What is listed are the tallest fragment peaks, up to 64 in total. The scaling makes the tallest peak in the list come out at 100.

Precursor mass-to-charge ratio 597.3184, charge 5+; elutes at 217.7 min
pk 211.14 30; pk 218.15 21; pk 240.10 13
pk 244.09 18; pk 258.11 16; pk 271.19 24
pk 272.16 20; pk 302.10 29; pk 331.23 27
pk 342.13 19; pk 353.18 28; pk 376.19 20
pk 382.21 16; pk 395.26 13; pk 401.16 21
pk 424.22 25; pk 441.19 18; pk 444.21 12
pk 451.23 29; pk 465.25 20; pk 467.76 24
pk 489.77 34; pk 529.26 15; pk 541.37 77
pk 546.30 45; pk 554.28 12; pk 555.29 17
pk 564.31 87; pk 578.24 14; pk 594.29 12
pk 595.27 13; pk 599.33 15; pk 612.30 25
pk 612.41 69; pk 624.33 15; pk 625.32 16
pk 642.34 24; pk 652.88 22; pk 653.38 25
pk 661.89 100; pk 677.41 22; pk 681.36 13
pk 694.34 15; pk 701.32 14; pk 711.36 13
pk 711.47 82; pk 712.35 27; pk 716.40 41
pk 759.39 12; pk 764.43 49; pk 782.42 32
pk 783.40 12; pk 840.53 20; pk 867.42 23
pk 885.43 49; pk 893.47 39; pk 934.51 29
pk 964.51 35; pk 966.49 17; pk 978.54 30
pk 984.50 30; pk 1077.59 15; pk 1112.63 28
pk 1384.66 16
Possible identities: {"EQLASLGGEVVGEDYLPLGNTEVAPIIAK": "firm"}
Modified residues: none; Molecular formula: C133H216N32O45; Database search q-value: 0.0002; Measured neutral mass: 2981.556 Da
Peak labels: 661.89 -> y13 2+ | 711.47 -> y7 | 541.37 -> y5 | 612.41 -> y6 | 885.43 -> b9 | 211.14 -> internal LP | 984.50 -> b10 | 302.10 -> internal GED | 353.18 -> b3-H2O | 1112.63 -> y11 | 331.23 -> y3 | 612.30 -> internal PLGNTE | 653.38 -> y13-NH3 2+ | 424.22 -> b4-H2O | 271.19 -> y5 2+ | 642.34 -> b6 | 867.42 -> b9-H2O | 652.88 -> y13-H2O 2+ | 218.15 -> y2 | 272.16 -> internal LAS | 244.09 -> internal GGE | 966.49 -> b10-H2O | 258.11 -> b2 | 382.21 -> internal PLGN | 1384.66 -> b14 | 624.33 -> b6-H2O | 529.26 -> b5 | 240.10 -> b2-H2O | 395.26 -> internal APII | 681.36 -> b7-H2O | 444.21 -> internal NTEV

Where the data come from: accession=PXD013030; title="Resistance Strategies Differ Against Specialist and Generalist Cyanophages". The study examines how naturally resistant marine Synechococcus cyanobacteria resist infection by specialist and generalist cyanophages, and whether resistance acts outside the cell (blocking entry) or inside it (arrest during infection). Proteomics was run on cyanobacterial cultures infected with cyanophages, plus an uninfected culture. Sample details: organism: Synechococcus; treatment: uninfected. Digestion: trypsin. Fragment spectra were generated by HCD and measured on Q Exactive.